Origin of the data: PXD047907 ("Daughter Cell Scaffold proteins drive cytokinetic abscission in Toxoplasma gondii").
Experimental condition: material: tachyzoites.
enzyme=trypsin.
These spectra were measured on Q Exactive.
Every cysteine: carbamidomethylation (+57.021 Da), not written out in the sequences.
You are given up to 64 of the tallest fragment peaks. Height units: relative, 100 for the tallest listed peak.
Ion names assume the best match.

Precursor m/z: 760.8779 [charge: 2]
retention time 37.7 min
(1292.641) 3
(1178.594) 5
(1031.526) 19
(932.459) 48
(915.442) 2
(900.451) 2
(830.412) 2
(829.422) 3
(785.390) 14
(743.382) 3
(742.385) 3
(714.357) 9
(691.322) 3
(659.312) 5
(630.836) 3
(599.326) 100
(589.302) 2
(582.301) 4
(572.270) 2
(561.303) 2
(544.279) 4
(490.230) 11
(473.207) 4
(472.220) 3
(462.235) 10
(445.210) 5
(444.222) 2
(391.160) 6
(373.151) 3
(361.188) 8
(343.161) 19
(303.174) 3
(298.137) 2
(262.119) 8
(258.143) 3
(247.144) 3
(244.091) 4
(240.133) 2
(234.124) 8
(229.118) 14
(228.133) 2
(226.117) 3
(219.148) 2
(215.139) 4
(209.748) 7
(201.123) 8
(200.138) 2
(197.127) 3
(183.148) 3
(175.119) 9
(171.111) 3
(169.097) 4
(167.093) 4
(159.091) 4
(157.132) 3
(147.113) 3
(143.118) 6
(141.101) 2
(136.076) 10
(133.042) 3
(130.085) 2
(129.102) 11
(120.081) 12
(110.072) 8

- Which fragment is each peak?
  [(175.119, "y1"), (303.174, "y2"), (599.326, "y5"), (714.357, "y6"), (785.390, "y7"), (932.459, "y8"), (1031.526, "y9"), (1178.594, "y10"), (1292.641, "y11"), (229.118, "b2"), (343.161, "b3"), (490.230, "b4"), (589.302, "b5"), (582.301, "y5-NH3"), (472.220, "b4-H2O"), (473.207, "b4-NH3"), (572.270, "b5-NH3"), (201.123, "a2"), (462.235, "a4"), (561.303, "a5"), (141.101, "PA-CO internal"), (169.097, "PA internal"), (219.148, "FV-CO internal"), (234.124, "NF-CO internal"), (244.091, "EN internal"), (247.144, "FV internal"), (262.119, "NF internal"), (361.188, "NFV internal"), (373.151, "ENF-H2O internal"), (391.160, "ENF internal"), (120.081, "Imm-F")]

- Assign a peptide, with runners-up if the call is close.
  {"VENFVFADPAQQR": 0.99}